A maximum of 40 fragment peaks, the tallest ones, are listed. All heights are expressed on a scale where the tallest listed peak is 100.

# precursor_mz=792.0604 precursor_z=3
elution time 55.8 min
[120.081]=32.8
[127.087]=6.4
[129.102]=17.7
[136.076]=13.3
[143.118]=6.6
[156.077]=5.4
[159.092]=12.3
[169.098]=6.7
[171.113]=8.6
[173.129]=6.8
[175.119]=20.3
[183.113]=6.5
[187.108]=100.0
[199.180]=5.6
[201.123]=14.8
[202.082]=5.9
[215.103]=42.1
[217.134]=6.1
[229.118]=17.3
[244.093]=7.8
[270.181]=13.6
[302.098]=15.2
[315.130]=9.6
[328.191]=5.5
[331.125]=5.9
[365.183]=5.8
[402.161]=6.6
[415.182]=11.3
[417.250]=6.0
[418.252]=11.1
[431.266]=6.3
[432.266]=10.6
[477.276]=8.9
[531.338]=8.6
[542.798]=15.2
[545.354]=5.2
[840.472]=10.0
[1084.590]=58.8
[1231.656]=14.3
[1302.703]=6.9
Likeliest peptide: DVLDADLSNEAFPFSTHQLVR
Est. probability: 90%
PTMs: none
Formula: C105H160N28O35
Error: -0.3 ppm
Explained intensity: 71%
Cleavages seen: 7 of 20
Protein: Sarcosine dehydrogenase, mitochondrial (Sardh, Q99LB7)
Taxon: Mus musculus
Cleavage: one end was not made by the enzyme
Fragment ions: 120.081: imm F, 173.129: int LS-CO, 175.119: y1, 183.113: int LS-H2O, 187.108: a2, 201.123: int LS, 202.082: int SN, 215.103: b2, 229.118: int LD, 244.093: int NE, 302.098: int DAD, 315.130: int NEA, 328.191: b3, 331.125: int SNE, 402.161: int SNEA, 415.182: int LDAD, 542.798: y9++, 840.472: y7, 1084.590: y9, 1231.656: y10, 1302.703: y11

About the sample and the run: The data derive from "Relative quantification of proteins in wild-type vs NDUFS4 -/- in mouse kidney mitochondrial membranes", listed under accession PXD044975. The origin of the sample is Mus musculus. Recorded for this sample: material: kidney mitochondrial membranes; genotype: wild type; health: healthy; time: age 4-5 weeks. Proteolytic enzyme: trypsin. Instrument: Q Exactive HF (fragmentation by HCD).